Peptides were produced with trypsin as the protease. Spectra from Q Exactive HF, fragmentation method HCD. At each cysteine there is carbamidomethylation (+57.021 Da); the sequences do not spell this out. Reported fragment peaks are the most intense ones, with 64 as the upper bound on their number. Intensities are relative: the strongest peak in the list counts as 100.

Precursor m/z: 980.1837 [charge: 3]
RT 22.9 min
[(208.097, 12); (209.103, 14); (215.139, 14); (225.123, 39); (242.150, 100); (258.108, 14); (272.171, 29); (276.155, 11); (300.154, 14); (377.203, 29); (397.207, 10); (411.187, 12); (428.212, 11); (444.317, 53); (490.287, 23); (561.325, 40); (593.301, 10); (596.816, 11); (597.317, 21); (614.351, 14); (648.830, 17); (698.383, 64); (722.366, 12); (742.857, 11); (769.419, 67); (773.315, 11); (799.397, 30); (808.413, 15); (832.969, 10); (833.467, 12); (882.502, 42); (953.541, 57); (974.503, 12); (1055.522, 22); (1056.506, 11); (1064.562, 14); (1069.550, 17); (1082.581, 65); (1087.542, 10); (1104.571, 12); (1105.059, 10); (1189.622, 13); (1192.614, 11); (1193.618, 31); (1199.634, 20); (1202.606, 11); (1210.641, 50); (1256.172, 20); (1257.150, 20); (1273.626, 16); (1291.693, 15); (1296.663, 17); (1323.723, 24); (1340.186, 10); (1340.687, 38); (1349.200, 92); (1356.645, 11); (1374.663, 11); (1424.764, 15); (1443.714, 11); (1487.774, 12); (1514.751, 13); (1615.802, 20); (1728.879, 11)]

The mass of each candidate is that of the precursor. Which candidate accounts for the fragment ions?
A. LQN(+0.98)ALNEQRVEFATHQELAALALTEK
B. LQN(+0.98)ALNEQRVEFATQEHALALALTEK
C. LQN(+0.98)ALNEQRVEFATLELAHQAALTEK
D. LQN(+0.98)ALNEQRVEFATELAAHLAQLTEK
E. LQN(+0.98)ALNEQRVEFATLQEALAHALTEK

E

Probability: 0.98
Fragment assignments:
242.150 → b2
1349.200 → y24^2
769.419 → y7
1082.581 → y10
698.383 → y6
953.541 → y9
1210.641 → y11
882.502 → y8
561.325 → y5
225.123 → b2-NH3
1340.687 → y24-NH3^2
1193.618 → y11-NH3
799.397 → b14-H2O^2
377.203 → y3
1323.723 → y12
490.287 → y4
597.317 → y11-NH3^2
1199.634 → y21^2
1256.172 → y22^2
1615.802 → b14
1069.550 → y19-NH3^2
1296.663 → b11
648.830 → b11^2
1291.693 → y23^2
808.413 → b14^2
1424.764 → y13
215.139 → int TL
258.108 → int EQ
300.154 → int N(+0.98)AL
209.103 → int AH
1064.562 → y10-H2O
1514.751 → b13
1189.622 → b21^2
974.503 → p-NH3^3
411.187 → b4-NH3
722.366 → b12^2
596.816 → y11-H2O^2
1728.879 → b15
428.212 → b4
276.155 → y2
1443.714 → b12
1192.614 → y11-H2O
1340.186 → y24-H2O^2